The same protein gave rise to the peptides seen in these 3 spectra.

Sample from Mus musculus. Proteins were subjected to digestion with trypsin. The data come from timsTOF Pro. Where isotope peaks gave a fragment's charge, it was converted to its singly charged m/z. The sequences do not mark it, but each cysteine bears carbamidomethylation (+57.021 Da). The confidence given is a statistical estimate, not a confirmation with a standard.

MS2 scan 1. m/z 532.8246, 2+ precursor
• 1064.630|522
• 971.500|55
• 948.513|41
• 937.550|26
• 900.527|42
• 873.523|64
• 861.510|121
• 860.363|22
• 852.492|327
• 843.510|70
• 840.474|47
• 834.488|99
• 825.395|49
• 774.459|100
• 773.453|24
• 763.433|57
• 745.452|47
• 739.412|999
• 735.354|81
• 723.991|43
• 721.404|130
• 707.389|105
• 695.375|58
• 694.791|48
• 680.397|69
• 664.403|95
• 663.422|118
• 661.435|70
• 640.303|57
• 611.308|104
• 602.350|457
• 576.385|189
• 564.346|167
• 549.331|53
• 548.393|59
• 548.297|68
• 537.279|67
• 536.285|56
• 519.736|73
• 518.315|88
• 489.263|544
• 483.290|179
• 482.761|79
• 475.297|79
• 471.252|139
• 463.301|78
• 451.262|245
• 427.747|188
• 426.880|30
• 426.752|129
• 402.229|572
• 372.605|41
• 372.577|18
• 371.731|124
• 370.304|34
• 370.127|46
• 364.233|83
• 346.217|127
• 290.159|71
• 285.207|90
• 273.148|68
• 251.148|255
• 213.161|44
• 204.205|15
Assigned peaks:
y7+: 739.412
y4+: 402.229
y5+: 489.263
y6+: 602.350
y8+: 852.492
int IH: 251.148
int IHLS: 451.262
b5+: 576.385
y9++: 483.290
y5-H2O+: 471.252
y7-H2O+: 721.404
y8++: 426.752
b7-H2O++: 371.731
b8+: 861.510
b6+: 663.422
y8-H2O+: 834.488
int LIH: 364.233
b4+: 463.301
b8-H2O+: 843.510
a5+: 548.393
b2+: 213.161
b9-H2O+: 900.527
Rank 1: VLIHLSPTGK 99%

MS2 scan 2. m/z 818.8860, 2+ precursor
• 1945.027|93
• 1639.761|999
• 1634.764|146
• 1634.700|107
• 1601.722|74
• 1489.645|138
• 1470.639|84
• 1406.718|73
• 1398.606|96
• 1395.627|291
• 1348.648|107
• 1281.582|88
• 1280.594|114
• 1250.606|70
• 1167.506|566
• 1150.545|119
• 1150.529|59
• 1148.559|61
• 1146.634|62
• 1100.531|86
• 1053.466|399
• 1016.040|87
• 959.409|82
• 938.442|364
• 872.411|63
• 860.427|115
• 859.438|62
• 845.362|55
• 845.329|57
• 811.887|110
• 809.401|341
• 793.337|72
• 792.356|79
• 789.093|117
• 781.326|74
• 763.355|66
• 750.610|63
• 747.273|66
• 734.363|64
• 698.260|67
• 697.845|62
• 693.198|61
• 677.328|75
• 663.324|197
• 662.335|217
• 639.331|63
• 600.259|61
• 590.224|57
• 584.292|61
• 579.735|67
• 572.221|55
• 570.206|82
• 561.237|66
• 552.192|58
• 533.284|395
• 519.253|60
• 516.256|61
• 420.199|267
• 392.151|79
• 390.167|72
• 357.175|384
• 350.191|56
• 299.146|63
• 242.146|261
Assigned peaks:
y9+: 1167.506
y8+: 1053.466
y4+: 533.284
b3+: 357.175
y7+: 938.442
y6+: 809.401
y11+: 1395.627
y3+: 420.199
b2+: 242.146
y5+: 662.335
y10+: 1280.594
y6-NH3+: 792.356
y4-NH3+: 516.256
Rank 1: LQDLNDEFELMNR 99%

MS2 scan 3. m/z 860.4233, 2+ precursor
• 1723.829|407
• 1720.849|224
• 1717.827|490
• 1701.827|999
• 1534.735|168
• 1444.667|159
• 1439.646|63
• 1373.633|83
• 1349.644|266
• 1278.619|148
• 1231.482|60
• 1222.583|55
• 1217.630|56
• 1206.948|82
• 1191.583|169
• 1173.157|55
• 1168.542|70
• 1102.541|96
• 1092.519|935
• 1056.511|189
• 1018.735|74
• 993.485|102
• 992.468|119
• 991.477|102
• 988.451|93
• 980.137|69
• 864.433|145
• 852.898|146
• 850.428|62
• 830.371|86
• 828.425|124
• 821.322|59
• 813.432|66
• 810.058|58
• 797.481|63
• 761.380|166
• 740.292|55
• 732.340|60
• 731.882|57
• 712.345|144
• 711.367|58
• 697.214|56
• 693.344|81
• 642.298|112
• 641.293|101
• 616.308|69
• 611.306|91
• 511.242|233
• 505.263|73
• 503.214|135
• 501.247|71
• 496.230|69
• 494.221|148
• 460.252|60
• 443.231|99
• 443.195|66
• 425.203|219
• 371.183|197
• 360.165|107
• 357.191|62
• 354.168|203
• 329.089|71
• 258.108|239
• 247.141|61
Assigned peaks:
y9+: 1092.519
y12+: 1349.644
b2+: 258.108
b5-H2O+: 511.242
b4-NH3+: 425.203
b3-NH3+: 354.168
y10+: 1191.583
y6+: 761.380
b13+: 1444.667
y11+: 1278.619
b7-NH3+: 712.345
y4-NH3+: 503.214
y8+: 991.477
b6-NH3+: 611.306
y8++: 496.230
b7-H2O+: 711.367
y13++: 731.882
Rank 1: QEIASVTETQIDETR 99%

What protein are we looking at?
Dynein axonemal heavy chain 3 (Dnah3, Q8BW94).